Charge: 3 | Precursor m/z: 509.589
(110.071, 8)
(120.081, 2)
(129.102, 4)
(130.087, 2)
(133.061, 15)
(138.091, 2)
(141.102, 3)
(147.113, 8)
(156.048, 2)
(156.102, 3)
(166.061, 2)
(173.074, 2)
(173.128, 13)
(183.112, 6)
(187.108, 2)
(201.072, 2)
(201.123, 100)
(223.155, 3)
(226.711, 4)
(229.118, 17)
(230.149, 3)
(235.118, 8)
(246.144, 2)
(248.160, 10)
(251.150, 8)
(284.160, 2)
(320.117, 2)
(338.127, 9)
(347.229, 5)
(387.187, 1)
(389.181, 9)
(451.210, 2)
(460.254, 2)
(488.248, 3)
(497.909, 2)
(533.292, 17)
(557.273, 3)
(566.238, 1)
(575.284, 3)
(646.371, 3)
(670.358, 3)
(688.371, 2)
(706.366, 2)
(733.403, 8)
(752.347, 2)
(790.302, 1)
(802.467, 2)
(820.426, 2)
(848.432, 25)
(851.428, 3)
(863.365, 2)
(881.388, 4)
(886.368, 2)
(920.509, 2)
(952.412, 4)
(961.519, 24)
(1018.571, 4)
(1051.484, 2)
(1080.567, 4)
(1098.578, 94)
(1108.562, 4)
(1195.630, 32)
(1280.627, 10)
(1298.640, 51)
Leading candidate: DLCPHLDSIGEVTK (0.99)
Chemical formula: C65H107N17O23S
Protein match: Ubiquitin carboxyl-terminal hydrolase 20 (USP20, Q9Y2K6)
Residues: 6-19
Precursor neutral mass: 1525.745 Da
Residues whose order the peaks leave open: none
Fragment annotation: 110.071 imm. H, 129.102 y1-H2O, 130.087 y1-NH3, 147.113 y1, 201.123 a2, 223.155 HL-CO internal, 229.118 b2, 230.149 y2-H2O, 235.118 PH internal, 248.160 y2, 251.150 HL internal, 338.127 CPH internal, 347.229 y3, 387.187 SIGE internal, 451.210 LCPH internal, 533.292 y5, 566.238 b5, 646.371 y6, 706.366 y13 2+, 733.403 y7, 848.432 y8, 863.365 b8-H2O, 881.388 b8, 961.519 y9, 1051.484 b10, 1080.567 y10-H2O, 1098.578 y10, 1195.630 y11, 1280.627 y12-H2O, 1298.640 y12

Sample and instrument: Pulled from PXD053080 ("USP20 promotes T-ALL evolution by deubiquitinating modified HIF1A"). This sample is of Homo sapiens origin. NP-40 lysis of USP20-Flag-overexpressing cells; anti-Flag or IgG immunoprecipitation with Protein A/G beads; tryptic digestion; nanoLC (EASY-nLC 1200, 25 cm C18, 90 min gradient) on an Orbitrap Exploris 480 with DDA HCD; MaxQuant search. Recorded for this sample: material: cell lysate immunoprecipitate; genotype: USP20-Flag overexpression; treatment: anti-Flag (USP20-Flag) pull-down. For digestion, trypsin was used. The peptides were measured on Orbitrap Exploris 480. Note that fragments of known charge are reported as if singly charged.